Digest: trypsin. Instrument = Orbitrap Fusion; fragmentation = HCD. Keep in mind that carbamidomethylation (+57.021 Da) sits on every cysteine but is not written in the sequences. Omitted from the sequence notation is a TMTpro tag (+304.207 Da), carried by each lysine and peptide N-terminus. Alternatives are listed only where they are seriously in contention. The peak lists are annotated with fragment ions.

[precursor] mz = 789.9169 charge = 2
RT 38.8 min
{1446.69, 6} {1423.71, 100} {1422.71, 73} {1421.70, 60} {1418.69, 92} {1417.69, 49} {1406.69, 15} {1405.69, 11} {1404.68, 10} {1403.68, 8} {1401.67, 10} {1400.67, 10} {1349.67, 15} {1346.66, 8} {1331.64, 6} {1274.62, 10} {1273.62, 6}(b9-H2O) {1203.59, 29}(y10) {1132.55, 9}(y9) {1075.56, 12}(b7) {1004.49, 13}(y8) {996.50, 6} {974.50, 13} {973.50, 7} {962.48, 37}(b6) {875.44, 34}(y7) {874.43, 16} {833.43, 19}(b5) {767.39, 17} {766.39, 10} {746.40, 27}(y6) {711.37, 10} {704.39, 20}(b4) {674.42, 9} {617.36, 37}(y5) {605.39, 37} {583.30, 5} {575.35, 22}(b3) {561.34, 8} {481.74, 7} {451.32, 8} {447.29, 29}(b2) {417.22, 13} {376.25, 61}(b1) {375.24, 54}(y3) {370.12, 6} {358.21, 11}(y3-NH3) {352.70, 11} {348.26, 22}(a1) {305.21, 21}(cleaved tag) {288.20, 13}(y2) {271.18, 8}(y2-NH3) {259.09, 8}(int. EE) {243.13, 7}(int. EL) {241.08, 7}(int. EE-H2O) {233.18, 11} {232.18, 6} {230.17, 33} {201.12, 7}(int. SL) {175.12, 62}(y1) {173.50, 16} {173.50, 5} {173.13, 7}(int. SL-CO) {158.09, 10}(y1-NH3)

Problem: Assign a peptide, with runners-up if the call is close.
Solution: AAQEEELESLR
ID confidence: very high
Lower-ranked matches: none close

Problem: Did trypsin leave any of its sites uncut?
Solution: No, none.

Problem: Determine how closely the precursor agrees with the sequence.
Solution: theoretical_mz=789.9184; error=-1.8 ppm.

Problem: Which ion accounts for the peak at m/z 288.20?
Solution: Peak at m/z 288.20, assigned y2: the last 2 residues (LR), charge 1+.